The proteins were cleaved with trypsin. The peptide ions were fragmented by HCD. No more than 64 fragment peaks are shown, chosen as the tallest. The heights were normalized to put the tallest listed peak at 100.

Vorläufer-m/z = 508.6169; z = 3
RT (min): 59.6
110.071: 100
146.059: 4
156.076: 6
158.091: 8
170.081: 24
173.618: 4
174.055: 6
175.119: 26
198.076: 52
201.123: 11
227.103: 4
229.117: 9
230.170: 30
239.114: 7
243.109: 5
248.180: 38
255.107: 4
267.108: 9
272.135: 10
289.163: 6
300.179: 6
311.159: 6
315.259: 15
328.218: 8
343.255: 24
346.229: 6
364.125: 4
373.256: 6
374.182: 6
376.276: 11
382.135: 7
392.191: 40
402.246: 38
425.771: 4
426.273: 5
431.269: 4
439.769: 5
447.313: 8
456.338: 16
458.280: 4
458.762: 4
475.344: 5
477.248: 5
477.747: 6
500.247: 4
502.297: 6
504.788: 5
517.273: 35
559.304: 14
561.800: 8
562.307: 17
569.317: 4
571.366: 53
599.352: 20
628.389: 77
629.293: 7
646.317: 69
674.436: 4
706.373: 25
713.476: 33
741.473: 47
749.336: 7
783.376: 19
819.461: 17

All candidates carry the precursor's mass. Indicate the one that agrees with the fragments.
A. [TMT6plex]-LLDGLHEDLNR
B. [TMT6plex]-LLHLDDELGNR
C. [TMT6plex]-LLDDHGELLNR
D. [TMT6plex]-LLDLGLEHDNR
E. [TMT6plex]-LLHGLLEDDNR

Option: A; peptide: [TMT6plex]-LLDGLHEDLNR.

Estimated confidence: 0.85
Runners-up: [TMT6plex]-ILDGLHEDLNR - 0.10
Annotation for the leading candidate: 110.071: immonium H | 628.389: b4 | 646.317: y5 | 571.366: b3 | 741.473: b5 | 392.191: y6 2+ | 402.246: y3 | 517.273: y4 | 713.476: a5 | 230.170: intact tag | 175.119: y1 | 343.255: b1 | 783.376: y6 | 456.338: b2 | 315.259: a1 | 201.123: LD-CO internal | 272.135: y2-NH3 | 267.108: HE internal | 229.117: LD internal | 158.091: y1-NH3 | 561.800: b8 2+ | 239.114: HE-CO internal | 382.135: HED internal | 629.293: y5-NH3 | 289.163: y2 | 439.769: b6 2+ | 477.248: y8 2+ | 500.247: y4-NH3 | 364.125: HED-H2O internal